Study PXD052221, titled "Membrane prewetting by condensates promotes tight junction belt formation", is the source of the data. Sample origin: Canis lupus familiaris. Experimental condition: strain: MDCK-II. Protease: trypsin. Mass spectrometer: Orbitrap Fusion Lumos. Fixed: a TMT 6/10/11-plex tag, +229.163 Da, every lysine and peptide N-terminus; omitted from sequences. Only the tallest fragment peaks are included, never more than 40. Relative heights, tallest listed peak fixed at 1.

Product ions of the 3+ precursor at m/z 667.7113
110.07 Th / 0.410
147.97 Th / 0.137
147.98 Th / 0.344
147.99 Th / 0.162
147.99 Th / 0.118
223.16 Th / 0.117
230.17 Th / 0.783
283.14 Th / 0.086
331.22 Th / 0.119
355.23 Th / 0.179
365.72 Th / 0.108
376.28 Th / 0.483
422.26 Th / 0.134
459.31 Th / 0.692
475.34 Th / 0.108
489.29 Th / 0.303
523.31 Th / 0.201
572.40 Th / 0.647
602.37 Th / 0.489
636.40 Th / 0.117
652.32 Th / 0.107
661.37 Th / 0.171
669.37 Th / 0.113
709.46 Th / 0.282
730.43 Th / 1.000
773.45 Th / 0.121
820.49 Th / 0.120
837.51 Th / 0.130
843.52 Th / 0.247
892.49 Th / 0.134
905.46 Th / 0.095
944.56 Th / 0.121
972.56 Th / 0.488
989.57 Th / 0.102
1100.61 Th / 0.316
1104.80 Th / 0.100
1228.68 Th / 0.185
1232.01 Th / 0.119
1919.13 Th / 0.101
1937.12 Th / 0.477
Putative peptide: TSALQLEQQHLM[Oxidation]K
Confidence: high, 99%
Calculated mass: 2000.1130 Da | Mass error: -0.5 ppm | Intensity explained: 69% | Bonds covered: 11 of 12 | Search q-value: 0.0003 | Neutral mass: 2000.112 Da | Stretches of unproven order: S2-A3
Fragment annotation:
110.07 Th / 0.410 [immonium H]
147.97 Th / 0.137 [?]
147.98 Th / 0.344 [?]
147.99 Th / 0.162 [?]
147.99 Th / 0.118 [?]
223.16 Th / 0.117 [?]
230.17 Th / 0.783 [cleaved tag]
283.14 Th / 0.086 [?]
331.22 Th / 0.119 [b(1)]
355.23 Th / 0.179 [?]
365.72 Th / 0.108 [?]
376.28 Th / 0.483 [y(1)]
422.26 Th / 0.134 [?]
459.31 Th / 0.692 [y(2)-CH4SO]
475.34 Th / 0.108 [?]
489.29 Th / 0.303 [b(3)]
523.31 Th / 0.201 [y(2)]
572.40 Th / 0.647 [y(3)-CH4SO]
602.37 Th / 0.489 [b(4)]
636.40 Th / 0.117 [y(3)]
652.32 Th / 0.107 [?]
661.37 Th / 0.171 [?]
669.37 Th / 0.113 [?]
709.46 Th / 0.282 [y(4)-CH4SO]
730.43 Th / 1.000 [b(5)]
773.45 Th / 0.121 [y(4)]
820.49 Th / 0.120 [?]
837.51 Th / 0.130 [y(5)-CH4SO]
843.52 Th / 0.247 [b(6)]
892.49 Th / 0.134 [?]
905.46 Th / 0.095 [?]
944.56 Th / 0.121 [a(7)]
972.56 Th / 0.488 [b(7)]
989.57 Th / 0.102 [?]
1100.61 Th / 0.316 [b(8)]
1104.80 Th / 0.100 [?]
1228.68 Th / 0.185 [b(9)]
1232.01 Th / 0.119 [?]
1919.13 Th / 0.101 [?]
1937.12 Th / 0.477 [?]